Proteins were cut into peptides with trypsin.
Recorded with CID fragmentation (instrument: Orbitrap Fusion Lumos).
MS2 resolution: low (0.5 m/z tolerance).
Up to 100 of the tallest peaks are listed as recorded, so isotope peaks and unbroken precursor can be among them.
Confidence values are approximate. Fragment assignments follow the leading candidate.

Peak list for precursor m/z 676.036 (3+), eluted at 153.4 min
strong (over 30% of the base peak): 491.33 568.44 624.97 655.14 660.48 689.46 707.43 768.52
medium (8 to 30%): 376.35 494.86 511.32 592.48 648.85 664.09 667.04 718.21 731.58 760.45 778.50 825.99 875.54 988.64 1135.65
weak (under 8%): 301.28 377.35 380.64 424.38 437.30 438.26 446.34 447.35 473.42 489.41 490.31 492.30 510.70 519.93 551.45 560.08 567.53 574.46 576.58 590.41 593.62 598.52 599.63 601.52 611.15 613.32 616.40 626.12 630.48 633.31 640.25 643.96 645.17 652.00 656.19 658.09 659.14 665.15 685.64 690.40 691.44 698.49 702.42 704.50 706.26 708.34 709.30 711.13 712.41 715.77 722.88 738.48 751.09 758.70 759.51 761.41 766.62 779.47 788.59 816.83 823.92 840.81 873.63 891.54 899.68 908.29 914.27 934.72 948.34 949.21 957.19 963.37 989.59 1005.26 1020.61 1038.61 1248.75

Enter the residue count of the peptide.
The peptide has 14 residues.

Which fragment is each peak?
376.35: y1 +K[TMT6plex]; 491.33: y2 +D; 592.48: y3 +T; 707.43: y4 +D; 778.50: y5 +A; 891.54: y6 +L; 1038.61: y7 +M[Oxidation]; 301.28: b1 +[TMT6plex]-A; 598.52: b4 +PIS; 712.41: b5 +N; 875.54: b6 +Y; 988.64: b7 +I; 494.86: b7^2; 1135.65: b8 +M[Oxidation]; 568.44: b8^2; 1248.75: b9 +L; 624.97: b9^2; 660.48: b10^2 +A; 718.21: b11^2 +D; 768.52: b12^2 +T; 825.99: b13^2 +D; 689.46: y4-H2O; 760.45: y5-H2O; 648.85: y9-H2O^2; 377.35: y1 M+1; 492.30: y2 M+1; 593.62: y3 M+1; 708.34: y4 M+1; 779.47: y5 M+1; 989.59: b7 M+1

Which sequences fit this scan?
[TMT6plex]-APISNYIM[Oxidation]LADTDK[TMT6plex] (0.99)

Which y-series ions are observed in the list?
y1, y2, y3, y4, y5, y6 and y7.

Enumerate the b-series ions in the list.
b1, b4, b5, b6, b7, b8, b9, b10, b11, b12 and b13.

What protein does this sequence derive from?
Endoribonuclease Dicer (DICER1, Q9UPY3), residues 555 to 568.